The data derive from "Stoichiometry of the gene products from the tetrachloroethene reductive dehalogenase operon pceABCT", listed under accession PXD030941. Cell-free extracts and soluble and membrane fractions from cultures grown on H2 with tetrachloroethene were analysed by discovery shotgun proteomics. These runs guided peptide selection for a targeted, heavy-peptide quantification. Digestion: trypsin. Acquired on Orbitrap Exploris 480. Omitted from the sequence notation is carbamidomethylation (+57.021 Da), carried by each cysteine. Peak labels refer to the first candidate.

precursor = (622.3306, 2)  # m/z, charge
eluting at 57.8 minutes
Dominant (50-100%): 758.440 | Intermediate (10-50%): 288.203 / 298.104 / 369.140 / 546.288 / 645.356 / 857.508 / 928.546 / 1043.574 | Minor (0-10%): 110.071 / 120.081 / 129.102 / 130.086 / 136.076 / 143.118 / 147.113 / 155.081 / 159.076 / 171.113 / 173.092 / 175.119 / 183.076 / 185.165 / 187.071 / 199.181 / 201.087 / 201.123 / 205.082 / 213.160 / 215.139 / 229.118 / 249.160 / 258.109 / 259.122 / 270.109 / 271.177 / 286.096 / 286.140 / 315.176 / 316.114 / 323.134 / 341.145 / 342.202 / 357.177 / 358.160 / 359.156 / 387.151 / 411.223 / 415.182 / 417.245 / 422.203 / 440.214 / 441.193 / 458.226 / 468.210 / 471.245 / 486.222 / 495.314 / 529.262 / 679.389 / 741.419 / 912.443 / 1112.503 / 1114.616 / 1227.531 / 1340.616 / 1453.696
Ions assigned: 143.118 is AV-CO internal, 159.076 is AD-CO internal, 171.113 is AV internal, 173.092 is a2, 175.119 is y1, 183.076 is b2-H2O, 185.165 is VI-CO internal, 187.071 is AD internal, 201.087 is b2, 201.123 is VE-CO internal, 213.160 is VI internal, 229.118 is VE internal, 258.109 is ADA internal, 271.177 is y2-NH3, 286.140 is DAV internal, 288.203 is y2, 298.104 is b3-H2O, 316.114 is b3, 342.202 is IVE internal, 357.177 is ADAV internal, 358.160 is VEE internal, 359.156 is a4, 369.140 is b4-H2O, 387.151 is b4, 417.245 is y3, 458.226 is a5, 468.210 is b5-H2O, 471.245 is IVEE internal, 486.222 is b5, 529.262 is y4-NH3, 546.288 is y4, 645.356 is y5, 741.419 is y6-NH3, 758.440 is y6, 857.508 is y7, 928.546 is y8, 1043.574 is y9, 1114.616 is y10
Sequence: EADAVIVEEIR
Estimated probability: 99%
PTMs: none; Chemical formula: C53H90N14O20; Precursor mass error: +0.9 ppm; Bonds covered: 10 of 10